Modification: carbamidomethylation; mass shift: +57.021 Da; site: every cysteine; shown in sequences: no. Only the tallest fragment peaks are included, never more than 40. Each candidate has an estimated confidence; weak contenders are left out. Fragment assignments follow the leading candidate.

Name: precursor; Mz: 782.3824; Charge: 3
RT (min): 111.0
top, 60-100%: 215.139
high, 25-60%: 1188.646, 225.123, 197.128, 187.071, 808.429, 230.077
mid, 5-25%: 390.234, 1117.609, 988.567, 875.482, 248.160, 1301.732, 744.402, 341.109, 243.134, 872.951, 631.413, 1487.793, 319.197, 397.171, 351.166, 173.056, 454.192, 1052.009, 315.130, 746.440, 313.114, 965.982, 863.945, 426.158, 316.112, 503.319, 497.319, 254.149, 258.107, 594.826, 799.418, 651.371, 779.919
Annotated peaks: 248.160 y_2 +TK, 319.197 y_3 +A, 390.234 y_4 +A, 503.319 y_5 +I, 631.413 y_6 +K, 746.440 y_7 +D, 875.482 y_8 +E, 988.567 y_9 +L, 1117.609 y_10 +E, 1188.646 y_11 +A, 594.826 y_11++, 1301.732 y_12 +I, 651.371 y_12++, 1487.793 y_14 +GE, 744.402 y_14++, 779.919 y_15++ +A, 808.429 y_16++ +G, 872.951 y_17++ +E, 965.982 y_19++ +GE, 1052.009 y_21++ +GD, 243.134 b_2 +EL, 799.418 y_16-H2O++, 863.945 y_17-H2O++, 225.123 b_2-H2O, 397.171 b_4-H2O, 454.192 b_5-H2O, 215.139 a_2, 173.056 internal-GD, 187.071 internal-GE, 230.077 internal-GDG, 258.107 internal-EGA, 315.130 internal-EGAG, 316.112 internal-GEE
Proposed peptides:
1) ELGDGEEGAGEIAELEDKIAATK: 99%
Modified residues: none; Theoretical neutral mass: 2344.1282 Da; Bonds covered: 17 of 22; Stretches of unproven order: E1-L2, G3-D4, G5-E6, G10-E11, T22-K23

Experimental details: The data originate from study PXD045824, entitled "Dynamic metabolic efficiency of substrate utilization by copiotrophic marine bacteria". The study's record names Alteromonas macleodii and Ruegeria pomeroyi DSS-3. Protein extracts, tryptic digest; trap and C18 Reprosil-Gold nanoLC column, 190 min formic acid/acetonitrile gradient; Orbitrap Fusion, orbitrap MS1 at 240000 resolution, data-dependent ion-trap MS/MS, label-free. Sample details: strain: DSS-3; material: cells; medium: acetate. Peptides were produced with trypsin as the protease. Tandem mass spectra were obtained on Orbitrap Fusion.